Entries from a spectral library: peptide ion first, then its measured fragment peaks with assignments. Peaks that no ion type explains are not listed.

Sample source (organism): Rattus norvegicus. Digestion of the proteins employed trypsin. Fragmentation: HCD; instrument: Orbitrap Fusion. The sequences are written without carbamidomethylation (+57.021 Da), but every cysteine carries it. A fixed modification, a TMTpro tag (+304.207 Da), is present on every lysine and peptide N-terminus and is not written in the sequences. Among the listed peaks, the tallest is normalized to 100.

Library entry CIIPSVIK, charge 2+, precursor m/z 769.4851
266.150 7 int PSV-H2O
284.160 7 int PSV
305.214 25 tag ion
397.244 5 int IPSV
437.250 19 a1+
451.319 100 y1+
465.245 96 b1+
550.334 35 a2+
564.404 25 y2+
578.329 89 b2+
663.468 9 y3+
691.412 62 b3+
750.504 6 y4+
829.544 4 y5-H2O+
847.557 65 y5+
875.498 5 b5+
960.641 6 y6+
Probability correct: 99%

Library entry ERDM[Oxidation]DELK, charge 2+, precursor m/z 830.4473
305.214 13 tag ion
434.256 10 b1+
451.320 28 y1+
562.365 6 a2+
564.403 11 y2+
590.359 11 b2+
675.435 8 y3-H2O+
677.390 26 a3+
688.359 10 b3-NH3+
693.446 22 y3+
705.384 33 b3+
788.421 6 b4-CH4SO+
798.447 100 p-CH4SO++
808.472 5 y4+
891.511 5 y5-CH4SO+
903.448 92 b5-CH4SO+
967.448 8 b5+
1006.531 4 y6-CH4SO+
1032.489 18 b6-CH4SO+
1145.571 8 b7-CH4SO+
Probability correct: 99%

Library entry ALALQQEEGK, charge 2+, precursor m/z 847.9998
185.128 3 int LA
242.150 3 int LQ
305.214 30 tag ion
348.256 36 a1+
376.251 100 b1+
451.320 19 y1+
461.340 10 a2+
489.335 67 b2+
508.341 36 y2+
532.378 7 a3+
560.372 86 b3+
619.372 3 y3-H2O+
637.384 20 y3+
645.461 5 a4+
673.456 33 b4+
748.414 4 y4-H2O+
766.426 15 y4+
773.519 3 a5+
801.515 18 b5+
876.475 5 y5-H2O+
877.455 7 y5-NH3+
894.484 9 y5+
929.574 9 b6+
1004.533 5 y6-H2O+
1005.517 9 y6-NH3+
1022.543 5 y6+
1058.615 7 b7+
1135.628 9 y7+
1187.658 6 b8+
1206.663 4 y8+
1319.745 4 y9+
Probability correct: 99%

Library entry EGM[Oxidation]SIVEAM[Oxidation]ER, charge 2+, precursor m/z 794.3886
158.092 15 y1-NH3+
175.119 84 y1+
287.135 10 y2-NH3+
304.161 26 y2+
305.214 27 tag ion
406.262 37 a1+
434.257 73 b1+
458.235 100 y4-CH4SO+
491.278 21 b2+
522.234 16 y4+
574.316 16 b3-CH4SO+
587.278 9 y5-CH4SO+
661.348 28 b4-CH4SO+
686.345 13 y6-CH4SO+
725.346 13 b4+
762.388 38 p-CH4SO++
774.432 44 b5-CH4SO+
799.430 23 y7-CH4SO+
838.429 14 b5+
863.429 11 y7+
873.500 29 b6-CH4SO+
886.462 27 y8-CH4SO+
1002.543 30 b7-CH4SO+
1073.578 11 b8-CH4SO+
1090.519 9 y10-CH4SO+
1284.619 11 b9+
Probability correct: 99%

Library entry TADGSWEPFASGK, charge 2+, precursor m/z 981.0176
159.092 7 imm(W)
217.134 7 int PF-CO
245.128 8 int PF
305.214 43 tag ion
316.166 7 int PFA
378.267 10 a1+
406.262 48 b1+
449.304 6 a2+
451.320 34 y1+
459.288 8 b2-H2O+
477.299 16 b2+
508.341 42 y2+
592.326 84 b3+
595.373 56 y3+
649.348 16 b4+
666.411 30 y4+
708.385 17 a5+
718.370 17 b5-H2O+
736.380 36 b5+
892.522 10 y6-H2O+
894.464 25 a6+
904.447 10 b6-H2O+
910.531 100 y6+
922.460 26 b6+
1021.562 9 y7-H2O+
1023.510 17 a7+
1033.489 9 b7-H2O+
1039.573 8 y7+
1051.501 59 b7+
1148.553 6 b8+
1225.651 7 y8+
1295.620 8 b9+
1369.699 6 y10+
Probability correct: 99%

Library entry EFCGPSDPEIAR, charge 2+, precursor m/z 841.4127
158.092 2 y1-NH3+
175.119 12 y1+
199.108 4 int PE-CO
227.103 12 int PE
229.130 2 y2-NH3+
246.156 3 y2+
305.214 3 tag ion
340.186 7 int PEI
342.213 2 y3-NH3+
357.140 1 int GPSD
359.240 12 y3+
406.262 4 a1+
411.224 3 int PEIA
434.257 12 b1+
553.330 2 a2+
567.324 2 y5-H2O+
568.308 6 y5-NH3+
581.325 4 b2+
585.335 100 y5+
713.360 2 a3+
741.356 4 b3+
798.377 4 b4+
941.468 1 y9+
982.465 1 b6+
1097.488 8 b7+
1248.566 1 y11+
Probability correct: 99%